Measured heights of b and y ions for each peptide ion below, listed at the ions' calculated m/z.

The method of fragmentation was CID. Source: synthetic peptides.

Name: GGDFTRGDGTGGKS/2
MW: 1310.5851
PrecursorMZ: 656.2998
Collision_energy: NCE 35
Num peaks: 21
230.077 1 b3
348.188 5 y4
432.186 1 b9++
449.235 3 y5
468.231 3 y10++
506.257 42 y6
511.220 1 b11++
541.765 66 y11++
599.278 18 y12++
603.779 47 b13++
627.789 4 y13++
634.294 47 b6
678.305 8 y8
691.316 5 b7
806.343 100 b8
863.364 15 b9
935.454 4 y10
964.412 37 b10
1021.433 38 b11
1078.455 78 b12
1082.522 1 y11

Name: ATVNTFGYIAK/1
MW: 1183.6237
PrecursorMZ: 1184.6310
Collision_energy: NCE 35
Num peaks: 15
331.234 2 y3
386.203 7 b4
487.251 6 b5
494.297 40 y4
551.319 100 y5
634.320 13 b6
691.341 10 b7
698.387 71 y6
799.435 57 y7
854.404 34 b8
913.478 86 y8
967.488 34 b9
1012.546 32 y9
1038.526 23 b10
1113.594 8 y10

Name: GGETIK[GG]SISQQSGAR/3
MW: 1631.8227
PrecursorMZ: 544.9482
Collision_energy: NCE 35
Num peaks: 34
175.119 7 y1
244.093 10 b3
246.156 3 y2
259.638 3 y5++
303.178 10 y3
323.667 22 y6++
345.140 8 b4
350.685 2 b6++
367.183 26 y7++
390.210 23 y4
394.201 3 b7++
423.725 25 y8++
450.743 10 b8++
458.225 44 b5
467.241 59 y9++
494.259 14 b9++
518.268 62 y5
558.288 5 b10++
588.310 100 y10++
622.318 14 b11++
644.852 43 y11++
646.327 28 y6
665.833 7 b12++
694.344 26 b13++
695.376 64 y12++
700.362 28 b6
733.359 19 y7
759.897 16 y13++
787.394 11 b7
788.408 3 y14++
846.443 3 y8
900.479 10 b8
933.475 3 y9
987.511 8 b9